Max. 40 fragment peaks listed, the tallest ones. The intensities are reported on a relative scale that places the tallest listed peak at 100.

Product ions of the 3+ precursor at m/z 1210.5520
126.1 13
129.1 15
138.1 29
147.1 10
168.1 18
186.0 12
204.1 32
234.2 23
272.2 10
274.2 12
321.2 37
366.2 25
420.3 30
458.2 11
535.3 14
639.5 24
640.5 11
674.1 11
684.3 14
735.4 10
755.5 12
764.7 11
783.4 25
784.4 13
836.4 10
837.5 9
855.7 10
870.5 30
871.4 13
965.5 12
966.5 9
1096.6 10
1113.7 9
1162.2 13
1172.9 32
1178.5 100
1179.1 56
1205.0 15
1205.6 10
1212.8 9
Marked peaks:
129.1,y1-H2O
147.1,y1
234.2,y2
272.2,b2
321.2,y3
420.3,y4
458.2,b3
535.3,y5
639.5,y12++
674.1,y13-H3PO4++
684.3,b5
735.4,y7
755.5,a6 or b13-H2O++
783.4,b6
784.4,b6 isotope
836.4,y8
870.5,b7
871.4,b7 isotope
965.5,y9
966.5,y9 isotope
1096.6,b9
1162.2,b31+++
1205.0,precursor-H2O+++
First choice: DRWPEVSPEDTQSLSLSEES[Phospho]PSKETSLDVSSK
P(correct): 0.40
Also possible: DRWPEVSPEDTQS[Phospho]LSLSEESPSKETSLDVSSK (confidence 0.20); DRWPEVSPEDT[Phospho]QSLSLSEESPSKETSLDVSSK (confidence 0.10); DRWPEVSPEDTQSLS[Phospho]LSEESPSKETSLDVSSK (confidence 0.10)
Source protein: Microtubule-associated protein 1A (MAP1A, P78559); Protein positions: 1184-1215

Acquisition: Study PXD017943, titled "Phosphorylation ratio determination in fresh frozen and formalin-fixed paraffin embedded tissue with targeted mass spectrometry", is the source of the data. Sampled organism(s): Homo sapiens. Sample details: material: fresh frozen brain tissue; clinical group: normal brain. The spectra were recorded on Orbitrap Fusion Lumos. Fragments were measured at unit resolution, so match them within 0.5 m/z.